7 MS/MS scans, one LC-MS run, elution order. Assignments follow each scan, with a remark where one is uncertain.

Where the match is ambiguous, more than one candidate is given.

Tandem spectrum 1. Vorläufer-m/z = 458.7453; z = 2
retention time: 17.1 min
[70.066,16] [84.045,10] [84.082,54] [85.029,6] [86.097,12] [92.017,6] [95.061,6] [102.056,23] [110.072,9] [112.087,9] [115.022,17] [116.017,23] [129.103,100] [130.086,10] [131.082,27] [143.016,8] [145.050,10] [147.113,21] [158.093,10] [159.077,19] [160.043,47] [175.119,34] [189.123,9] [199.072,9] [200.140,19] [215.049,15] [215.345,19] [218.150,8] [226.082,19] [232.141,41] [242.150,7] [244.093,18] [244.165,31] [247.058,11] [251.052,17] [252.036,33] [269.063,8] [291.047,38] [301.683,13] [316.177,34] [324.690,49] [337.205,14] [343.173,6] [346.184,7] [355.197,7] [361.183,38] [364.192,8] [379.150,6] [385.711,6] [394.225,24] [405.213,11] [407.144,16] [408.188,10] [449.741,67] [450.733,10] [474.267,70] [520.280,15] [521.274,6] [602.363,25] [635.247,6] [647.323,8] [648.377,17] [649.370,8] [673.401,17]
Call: ENAKIEGR
Reliability: 99%
PTMs: none | Molecular formula: C37H65N13O14 | Theoretical neutral mass: 915.4774 Da | From protein: Uncharacterized protein (Esi_0019_0152, D8LHB2) | Location: 470-477
Identified fragments: 84.045 E-H2O immonium, 84.082 K-NH3 immonium, 86.097 L/I immonium, 102.056 a1, 112.087 R-NH3 immonium, 158.093 y1-NH3, 175.119 y1, 226.082 b2-H2O, 232.141 y2, 244.093 b2, 301.683 y5++, 337.205 y6++, 343.173 y3-H2O, 361.183 y3, 385.711 y7-NH3++, 394.225 y7++, 449.741 parent-H2O++, 474.267 y4, 602.363 y5, 673.401 y6

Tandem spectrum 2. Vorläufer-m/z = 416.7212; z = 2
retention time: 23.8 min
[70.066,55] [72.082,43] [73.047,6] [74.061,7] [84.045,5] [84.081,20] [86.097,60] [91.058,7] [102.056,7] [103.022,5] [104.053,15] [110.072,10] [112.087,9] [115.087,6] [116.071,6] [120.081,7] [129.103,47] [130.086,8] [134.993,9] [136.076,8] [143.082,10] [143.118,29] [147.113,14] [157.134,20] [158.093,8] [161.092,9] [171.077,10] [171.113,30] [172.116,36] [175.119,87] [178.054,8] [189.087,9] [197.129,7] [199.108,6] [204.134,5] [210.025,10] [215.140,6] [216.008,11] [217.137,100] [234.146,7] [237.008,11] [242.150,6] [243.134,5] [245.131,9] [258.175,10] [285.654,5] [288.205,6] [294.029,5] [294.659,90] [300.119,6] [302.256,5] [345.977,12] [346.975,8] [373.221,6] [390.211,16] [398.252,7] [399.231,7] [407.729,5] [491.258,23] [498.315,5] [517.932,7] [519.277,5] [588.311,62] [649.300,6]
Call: MIPTSQR
Reliability: 35%
Identified fragments: 70.066 P immonium, 74.061 T immonium, 84.045 Q-NH3 immonium, 86.097 L/I immonium, 104.053 M immonium, 112.087 R-NH3 immonium, 158.093 y1-NH3, 161.092 TS-CO internal, 171.077 TS-H2O internal, 171.113 PT-CO internal, 175.119 y1, 189.087 TS internal, 199.108 PT internal, 217.137 a2, 245.131 b2, 285.654 y5-H2O++, 294.659 y5++, 390.211 y3, 491.258 y4, 588.311 y5

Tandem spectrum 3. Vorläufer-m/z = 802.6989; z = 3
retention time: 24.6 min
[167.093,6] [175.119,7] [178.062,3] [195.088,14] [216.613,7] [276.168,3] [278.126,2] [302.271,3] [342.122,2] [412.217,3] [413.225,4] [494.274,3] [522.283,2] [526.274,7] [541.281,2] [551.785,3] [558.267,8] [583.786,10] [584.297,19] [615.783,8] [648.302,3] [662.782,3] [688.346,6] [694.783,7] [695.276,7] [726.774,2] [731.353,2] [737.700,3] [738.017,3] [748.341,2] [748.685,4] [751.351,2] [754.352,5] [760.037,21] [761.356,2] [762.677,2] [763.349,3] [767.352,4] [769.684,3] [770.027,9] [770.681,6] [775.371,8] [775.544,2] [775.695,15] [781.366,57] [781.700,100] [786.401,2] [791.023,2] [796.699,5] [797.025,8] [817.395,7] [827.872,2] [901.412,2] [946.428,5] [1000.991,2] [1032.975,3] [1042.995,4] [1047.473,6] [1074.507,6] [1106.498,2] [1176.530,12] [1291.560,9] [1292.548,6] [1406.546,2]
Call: none found

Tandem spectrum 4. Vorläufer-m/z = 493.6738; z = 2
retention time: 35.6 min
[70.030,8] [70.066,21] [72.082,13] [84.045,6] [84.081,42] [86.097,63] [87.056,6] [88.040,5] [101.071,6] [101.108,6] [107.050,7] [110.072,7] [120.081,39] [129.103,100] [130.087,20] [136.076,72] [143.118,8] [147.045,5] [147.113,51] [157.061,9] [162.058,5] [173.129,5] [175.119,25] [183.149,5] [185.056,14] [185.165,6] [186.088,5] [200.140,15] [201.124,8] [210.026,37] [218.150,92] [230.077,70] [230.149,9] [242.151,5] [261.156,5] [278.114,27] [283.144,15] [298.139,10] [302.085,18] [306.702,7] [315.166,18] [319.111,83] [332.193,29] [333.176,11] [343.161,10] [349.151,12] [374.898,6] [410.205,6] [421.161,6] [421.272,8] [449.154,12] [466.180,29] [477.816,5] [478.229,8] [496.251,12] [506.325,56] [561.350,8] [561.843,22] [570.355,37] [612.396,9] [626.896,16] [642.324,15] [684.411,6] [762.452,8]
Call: no reliable match

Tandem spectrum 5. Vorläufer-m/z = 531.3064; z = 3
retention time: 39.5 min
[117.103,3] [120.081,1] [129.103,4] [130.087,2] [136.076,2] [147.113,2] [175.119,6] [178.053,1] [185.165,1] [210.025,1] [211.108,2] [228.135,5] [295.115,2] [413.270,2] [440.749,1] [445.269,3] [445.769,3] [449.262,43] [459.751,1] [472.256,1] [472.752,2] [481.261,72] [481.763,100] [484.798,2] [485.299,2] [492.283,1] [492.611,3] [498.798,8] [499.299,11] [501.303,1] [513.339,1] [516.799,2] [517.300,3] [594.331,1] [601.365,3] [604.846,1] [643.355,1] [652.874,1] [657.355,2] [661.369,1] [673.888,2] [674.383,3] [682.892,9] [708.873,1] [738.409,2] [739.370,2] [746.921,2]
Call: VQYSLTSIRGVGRR
Reliability: 90%
PTMs: none | Molecular formula: C68H118N24O20 | Theoretical neutral mass: 1590.8954 Da | From protein: 40S ribosomal protein S18 (Esi_0174_0006, D8LGL2) | Location: 66-79
Identified fragments: 136.076 Y immonium, 175.119 y1, 211.108 b2-NH3, 228.135 b2, 501.303 y9++, 594.331 b11-NH3++, 601.365 y11++, 673.888 y12-H2O++, 674.383 y12-NH3++, 682.892 y12++, 738.409 y13-NH3++, 746.921 y13++

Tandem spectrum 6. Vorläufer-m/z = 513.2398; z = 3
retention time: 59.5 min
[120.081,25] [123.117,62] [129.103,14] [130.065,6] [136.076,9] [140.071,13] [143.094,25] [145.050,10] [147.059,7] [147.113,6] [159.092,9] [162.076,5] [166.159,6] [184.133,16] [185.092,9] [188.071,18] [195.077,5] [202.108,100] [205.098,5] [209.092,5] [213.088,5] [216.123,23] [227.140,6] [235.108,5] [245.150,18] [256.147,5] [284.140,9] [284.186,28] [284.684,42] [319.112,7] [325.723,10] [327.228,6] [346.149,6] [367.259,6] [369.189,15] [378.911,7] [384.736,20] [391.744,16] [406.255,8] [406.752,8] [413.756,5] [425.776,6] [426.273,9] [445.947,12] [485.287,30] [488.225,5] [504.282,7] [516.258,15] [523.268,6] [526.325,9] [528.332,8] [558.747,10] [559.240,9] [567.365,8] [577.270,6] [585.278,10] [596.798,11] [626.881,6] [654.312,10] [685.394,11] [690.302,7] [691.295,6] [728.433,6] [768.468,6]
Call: ETDFRTGDKPWW
Reliability: 85%
PTMs: none | Molecular formula: C71H96N18O21 | Theoretical neutral mass: 1536.6997 Da | From protein: plastoquinol--plastocyanin reductase (PETC, D7FL45) | Location: 213-224
Identified fragments: 120.081 F immonium, 159.092 W immonium, 205.098 y1, 213.088 b2-H2O, 488.225 y3, 523.268 y8++, 596.798 y9++, 654.312 y10++

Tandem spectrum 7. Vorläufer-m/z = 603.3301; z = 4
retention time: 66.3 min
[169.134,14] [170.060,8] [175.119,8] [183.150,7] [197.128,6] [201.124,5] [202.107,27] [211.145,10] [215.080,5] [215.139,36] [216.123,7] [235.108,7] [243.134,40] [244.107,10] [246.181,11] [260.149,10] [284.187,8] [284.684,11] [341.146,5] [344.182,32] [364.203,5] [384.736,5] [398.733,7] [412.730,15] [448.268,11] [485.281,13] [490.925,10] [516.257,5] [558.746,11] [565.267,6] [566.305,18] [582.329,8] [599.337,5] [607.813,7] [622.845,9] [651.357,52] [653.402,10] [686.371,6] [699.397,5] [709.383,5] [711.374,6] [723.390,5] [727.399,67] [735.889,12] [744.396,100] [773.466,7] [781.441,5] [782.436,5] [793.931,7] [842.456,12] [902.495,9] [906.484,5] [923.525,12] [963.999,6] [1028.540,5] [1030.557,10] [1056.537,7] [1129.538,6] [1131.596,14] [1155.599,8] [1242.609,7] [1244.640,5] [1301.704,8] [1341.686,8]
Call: no peptide assigned

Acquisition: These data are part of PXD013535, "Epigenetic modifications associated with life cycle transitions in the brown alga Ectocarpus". In terms of species, the sample is from Ectocarpus siliculosus. Sample conditions: strain: Ec32; material: histones from isolated nuclei; extract: acid-extracted histones, SDS-PAGE gel band, protease digest. The protease used was trypsin. These are HCD spectra acquired on Q Exactive HF-X.